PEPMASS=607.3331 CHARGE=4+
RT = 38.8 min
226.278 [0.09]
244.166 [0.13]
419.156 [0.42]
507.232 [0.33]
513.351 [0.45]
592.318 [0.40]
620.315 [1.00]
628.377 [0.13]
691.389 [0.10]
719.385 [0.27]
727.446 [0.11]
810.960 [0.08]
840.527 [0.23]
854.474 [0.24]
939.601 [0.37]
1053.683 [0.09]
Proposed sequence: (+43.01)-RGYSLVSGGTDTHLVLVDLRPK
Match probability: 0.35
Annotation: b5 = 620.315 | y4 = 513.351 | a5 = 592.318 | y8 = 939.601 | b4 = 507.232 | b6 = 719.385 | y16 2+ = 854.474 | y7 = 840.527 | y2 = 244.166 | y5 = 628.377 | y6 = 727.446 | a6 = 691.389 | y15 2+ = 810.960

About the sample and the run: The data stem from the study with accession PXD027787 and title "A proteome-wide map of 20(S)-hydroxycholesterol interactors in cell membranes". Source organism: Mus musculus. Biotinylated probe pulldowns from NIH3T3 cell lysates; on-bead reduction, alkylation and trypsin digestion; C18 stage-tip desalting; TMT6/TMT10 labelling or label-free; Orbitrap Eclipse with real-time search and Q Exactive HF. Sample details: strain: NIH3T3; material: cell lysate; extract: biotinylated 20(S)-hydroxycholesterol probe pulldown. Proteins were subjected to digestion with trypsin. Fragmentation: HCD.